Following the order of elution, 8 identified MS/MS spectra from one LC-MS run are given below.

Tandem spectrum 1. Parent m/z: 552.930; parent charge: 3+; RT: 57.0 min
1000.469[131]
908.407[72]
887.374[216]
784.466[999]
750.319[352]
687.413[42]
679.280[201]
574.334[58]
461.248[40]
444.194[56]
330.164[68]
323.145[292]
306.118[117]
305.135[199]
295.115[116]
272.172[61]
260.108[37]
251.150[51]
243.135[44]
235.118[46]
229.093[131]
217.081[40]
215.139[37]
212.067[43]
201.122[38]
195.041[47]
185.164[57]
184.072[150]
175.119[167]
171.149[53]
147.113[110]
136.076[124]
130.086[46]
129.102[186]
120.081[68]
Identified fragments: 175.119 y1, 679.280 y5, 750.319 y6, 887.374 y7, 444.194 y7^2, 1000.469 y8, 229.093 b2, 212.067 b2-NH3, 330.164 internal SEL
Possible sequences:
#1 NNSELVLHASEC(+57.02)QR, 0.90
Modifications: carbamidomethylation on C12; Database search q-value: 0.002; Source protein: Trafficking protein particle complex subunit 9 (Trappc9, Q3U0M1); Position in protein: 924-937; Taxon: Mus musculus; Residues the ladder does not order: S3-V6, S10-Q13

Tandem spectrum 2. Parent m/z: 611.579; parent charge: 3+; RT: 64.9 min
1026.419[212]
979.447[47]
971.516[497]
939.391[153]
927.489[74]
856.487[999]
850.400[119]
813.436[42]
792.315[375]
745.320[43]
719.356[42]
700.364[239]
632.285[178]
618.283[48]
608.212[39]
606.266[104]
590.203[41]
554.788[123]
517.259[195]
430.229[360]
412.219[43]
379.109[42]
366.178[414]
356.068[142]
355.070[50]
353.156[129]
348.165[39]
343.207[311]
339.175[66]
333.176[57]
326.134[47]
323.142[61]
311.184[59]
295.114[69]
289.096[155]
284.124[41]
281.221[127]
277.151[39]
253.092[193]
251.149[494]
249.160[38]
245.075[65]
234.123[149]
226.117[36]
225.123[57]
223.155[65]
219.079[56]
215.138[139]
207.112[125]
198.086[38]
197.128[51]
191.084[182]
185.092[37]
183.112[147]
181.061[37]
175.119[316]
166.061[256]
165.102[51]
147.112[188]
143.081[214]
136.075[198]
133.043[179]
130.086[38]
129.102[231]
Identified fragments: 147.112 y1, 333.176 y3, 430.229 y4, 517.259 y5, 632.285 y6, 792.315 y7, 939.391 y8, 1026.419 y9, 219.079 b2, 379.109 b3, 608.212 b5, 129.102 y1-H2O, 130.086 y1-NH3, 412.219 y4-H2O, 590.203 b5-H2O, 191.084 a2, 284.124 internal PGE, 133.043 imm(C(cam))
Possible sequences:
#1 SMC(+57.02)QTAQSFC(+57.02)DSPGEK, 0.99
Modifications: carbamidomethylation on C3 and carbamidomethylation on C10; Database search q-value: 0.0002; Source protein: Vacuolar protein sorting-associated protein 51 homolog (Vps51, Q3UVL4); Position in protein: 500-515; Taxon: Mus musculus; Residues the ladder does not order: S1-M2, Q4-T5, A6-Q7, G14-E15

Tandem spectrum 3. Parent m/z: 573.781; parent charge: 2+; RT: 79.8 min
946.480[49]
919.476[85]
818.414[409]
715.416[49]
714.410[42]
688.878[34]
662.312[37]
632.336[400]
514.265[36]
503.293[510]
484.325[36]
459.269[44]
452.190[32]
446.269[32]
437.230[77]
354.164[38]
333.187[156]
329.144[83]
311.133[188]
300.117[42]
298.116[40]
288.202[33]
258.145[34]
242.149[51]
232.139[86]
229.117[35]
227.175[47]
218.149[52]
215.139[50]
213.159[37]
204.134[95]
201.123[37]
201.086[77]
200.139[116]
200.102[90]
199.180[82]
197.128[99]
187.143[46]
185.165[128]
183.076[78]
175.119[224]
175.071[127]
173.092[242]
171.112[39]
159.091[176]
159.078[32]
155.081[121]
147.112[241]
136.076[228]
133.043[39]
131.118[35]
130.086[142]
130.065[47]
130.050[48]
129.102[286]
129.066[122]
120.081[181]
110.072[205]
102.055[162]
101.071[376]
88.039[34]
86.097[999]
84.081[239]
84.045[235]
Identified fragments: 175.119 y1, 232.139 y2, 333.187 y3, 446.269 y4, 503.293 y5, 632.336 y6, 818.414 y7, 946.480 y8, 201.086 b2, 329.144 b3, 183.076 b2-H2O, 311.133 b3-H2O, 102.055 a1, 173.092 a2, 159.078 internal TG, 171.112 internal GL, 187.143 internal LT-CO, 197.128 internal LT-H2O, 200.102 internal AQ, 215.139 internal LT, 84.045 imm(E-H2O), 86.097 imm(L/I), 101.071 imm(Q), 159.091 imm(W)
Possible sequences:
#1 EAQWEGLTGR, 0.99
Modifications: none; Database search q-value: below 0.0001; Source protein: Glutamate receptor ionotropic, kainate 3 (Grik3, B1AS29); Position in protein: 368-377; Taxon: Mus musculus; Residues the ladder does not order: E1-A2

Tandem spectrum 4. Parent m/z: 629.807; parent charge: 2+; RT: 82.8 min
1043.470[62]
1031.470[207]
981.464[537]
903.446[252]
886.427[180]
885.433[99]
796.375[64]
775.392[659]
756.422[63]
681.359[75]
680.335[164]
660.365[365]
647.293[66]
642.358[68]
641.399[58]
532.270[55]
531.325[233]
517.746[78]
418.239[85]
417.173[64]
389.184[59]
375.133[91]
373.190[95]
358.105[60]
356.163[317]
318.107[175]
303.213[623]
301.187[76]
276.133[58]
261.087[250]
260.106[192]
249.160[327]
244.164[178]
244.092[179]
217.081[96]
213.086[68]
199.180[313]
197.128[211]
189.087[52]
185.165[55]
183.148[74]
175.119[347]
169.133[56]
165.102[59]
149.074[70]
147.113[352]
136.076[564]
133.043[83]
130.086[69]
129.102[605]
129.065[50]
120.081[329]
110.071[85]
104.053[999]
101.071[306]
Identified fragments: 147.113 y1, 303.213 y2, 418.239 y3, 531.325 y4, 660.365 y5, 775.392 y6, 903.446 y7, 517.746 y8^2, 356.163 b3, 129.102 y1-H2O, 130.086 y1-NH3, 642.358 y5-H2O, 885.433 y7-H2O, 886.427 y7-NH3, 197.128 a2, 244.092 internal QD, 260.106 internal MQ, 373.190 internal LMQ, 375.133 internal MQD, 101.071 imm(Q), 104.053 imm(M)
Possible sequences:
#1 (-17.03)-QLMQDELDRK, 0.99
Modifications: cyclisation to pyroglutamate on the N-terminus; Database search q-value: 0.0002; Source protein: Unconventional myosin-Va (Myo5a, Q99104); Position in protein: 1170-1179; Taxon: Mus musculus; Residues the ladder does not order: Q1-L2

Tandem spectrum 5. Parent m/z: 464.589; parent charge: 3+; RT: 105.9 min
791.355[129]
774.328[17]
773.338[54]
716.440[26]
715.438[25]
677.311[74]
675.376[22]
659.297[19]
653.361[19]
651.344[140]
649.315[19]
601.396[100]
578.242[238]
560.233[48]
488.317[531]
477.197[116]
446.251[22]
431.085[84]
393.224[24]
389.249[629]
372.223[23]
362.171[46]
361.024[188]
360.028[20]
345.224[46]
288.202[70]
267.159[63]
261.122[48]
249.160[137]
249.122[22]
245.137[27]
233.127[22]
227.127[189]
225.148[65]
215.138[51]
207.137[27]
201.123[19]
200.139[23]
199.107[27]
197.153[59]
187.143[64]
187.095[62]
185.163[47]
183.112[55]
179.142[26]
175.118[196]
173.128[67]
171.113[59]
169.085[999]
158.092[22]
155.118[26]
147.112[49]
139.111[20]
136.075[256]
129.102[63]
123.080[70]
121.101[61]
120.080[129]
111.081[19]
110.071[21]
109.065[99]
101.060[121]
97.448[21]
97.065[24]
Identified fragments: 175.118 y1, 288.202 y2, 389.249 y3, 488.317 y4, 601.396 y5, 715.438 y6, 199.107 b2, 362.171 b3, 578.242 b5, 677.311 b6, 791.355 b7, 158.092 y1-NH3, 372.223 y3-NH3, 560.233 b5-H2O, 659.297 b6-H2O, 773.338 b7-H2O, 774.328 b7-NH3, 171.113 a2, 649.315 a6, 173.128 internal VT-CO, 183.112 internal VT-H2O, 187.143 internal TI-CO, 201.123 internal VT, 215.138 internal TI, 233.127 internal PY-CO, 261.122 internal PY, 477.197 internal PYTD, 136.075 imm(Y)
Possible sequences:
#1 TPYTDVNIVTIR, 0.99
Modifications: none; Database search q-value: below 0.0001; Source protein: Isocitrate dehydrogenase [NAD] subunit alpha, mitochondrial (Idh3a, Q9D6R2); Position in protein: 135-146; Taxon: Mus musculus; Residues the ladder does not order: T1-P2, T4-D5

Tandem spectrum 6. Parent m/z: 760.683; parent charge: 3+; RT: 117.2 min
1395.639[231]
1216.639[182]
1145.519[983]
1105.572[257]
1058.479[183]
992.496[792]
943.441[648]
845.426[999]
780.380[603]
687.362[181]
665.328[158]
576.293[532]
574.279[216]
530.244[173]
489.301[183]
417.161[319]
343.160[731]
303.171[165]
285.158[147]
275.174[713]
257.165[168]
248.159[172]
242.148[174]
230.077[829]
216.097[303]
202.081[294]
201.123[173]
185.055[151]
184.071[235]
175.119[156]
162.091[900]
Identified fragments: 175.119 y1, 576.293 y6, 780.380 y8, 943.441 y9, 1058.479 y10, 1145.519 y11, 1395.639 y13, 230.077 b2, 343.160 b3, 202.081 a2, 201.123 internal IS, 216.097 internal QS, 242.148 internal LQ, 665.328 internal PTEHIS
Possible sequences:
#1 NDLQSPTEHISDYGFGGVMGR, 0.90
Modifications: none; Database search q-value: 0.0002; Source protein: SLIT-ROBO Rho GTPase-activating protein 3 (Srgap3, Q812A2); Position in protein: 833-853; Taxon: Mus musculus; Residues the ladder does not order: N1-D2, Q4-E8, H9-I10, G14-F15, G16-G20

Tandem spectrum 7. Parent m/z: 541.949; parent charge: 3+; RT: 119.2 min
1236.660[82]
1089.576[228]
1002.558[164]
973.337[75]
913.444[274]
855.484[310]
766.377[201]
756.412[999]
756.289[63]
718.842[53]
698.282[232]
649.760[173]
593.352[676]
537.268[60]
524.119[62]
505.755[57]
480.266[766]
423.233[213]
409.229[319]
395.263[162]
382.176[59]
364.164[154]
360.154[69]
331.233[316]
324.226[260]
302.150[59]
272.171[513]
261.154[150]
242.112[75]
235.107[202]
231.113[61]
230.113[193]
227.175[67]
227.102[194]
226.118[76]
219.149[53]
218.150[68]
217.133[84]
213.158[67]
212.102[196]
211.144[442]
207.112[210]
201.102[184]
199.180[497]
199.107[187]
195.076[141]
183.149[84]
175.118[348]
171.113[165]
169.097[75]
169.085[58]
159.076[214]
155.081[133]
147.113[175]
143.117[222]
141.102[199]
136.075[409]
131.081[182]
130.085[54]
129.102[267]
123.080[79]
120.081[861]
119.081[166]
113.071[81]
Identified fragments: 175.118 y1, 272.171 y2, 409.229 y3, 480.266 y4, 593.352 y5, 756.412 y6, 855.484 y7, 1002.558 y8, 1089.576 y9, 1236.660 y10, 159.076 b2, 242.112 b3-H2O, 131.081 a2, 207.112 internal FS-CO, 212.102 internal TQ-H2O, 230.113 internal TQ, 235.107 internal FS, 364.164 internal FSF-H2O, 382.176 internal FSF, 120.081 imm(F), 136.075 imm(Y)
Possible sequences:
#1 ASTQFSFVYLAHPR, 0.99
Modifications: none; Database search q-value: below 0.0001; Source protein: DmX-like protein 2 (Dmxl2, Q8BPN8); Position in protein: 220-233; Taxon: Mus musculus; Residues the ladder does not order: A1-S2, T3-Q4

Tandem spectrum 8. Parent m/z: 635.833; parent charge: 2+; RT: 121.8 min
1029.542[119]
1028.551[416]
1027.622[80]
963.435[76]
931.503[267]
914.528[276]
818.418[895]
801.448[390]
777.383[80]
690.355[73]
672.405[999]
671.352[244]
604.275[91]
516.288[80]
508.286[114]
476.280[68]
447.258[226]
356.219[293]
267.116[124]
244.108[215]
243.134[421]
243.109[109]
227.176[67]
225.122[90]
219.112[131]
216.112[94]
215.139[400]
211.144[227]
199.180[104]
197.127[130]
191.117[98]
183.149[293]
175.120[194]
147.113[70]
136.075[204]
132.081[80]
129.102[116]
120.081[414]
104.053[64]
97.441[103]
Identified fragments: 175.120 y1, 508.286 y4, 671.352 y5, 818.418 y6, 931.503 y7, 1028.551 y8, 243.109 b3, 120.081 imm(F), 136.075 imm(Y)
Possible sequences:
#1 AGNPIFYYVAR, 0.99
Modifications: none; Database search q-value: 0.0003; Source protein: Neurofibromin (Nf1, Q04690); Position in protein: 1603-1613; Taxon: Mus musculus; Residues the ladder does not order: A1-N3, Y8-A10

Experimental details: Sample from Mus musculus. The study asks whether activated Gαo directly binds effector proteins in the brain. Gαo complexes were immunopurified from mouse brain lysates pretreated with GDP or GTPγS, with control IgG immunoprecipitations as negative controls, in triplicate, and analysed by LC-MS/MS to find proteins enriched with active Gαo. Experimental condition: material: whole brain lysate immunoprecipitate; treatment: control IgG IP; extract: gel plug in-gel tryptic digest. Peptides were generated by digestion with trypsin. Spectra were acquired on Q Exactive Plus.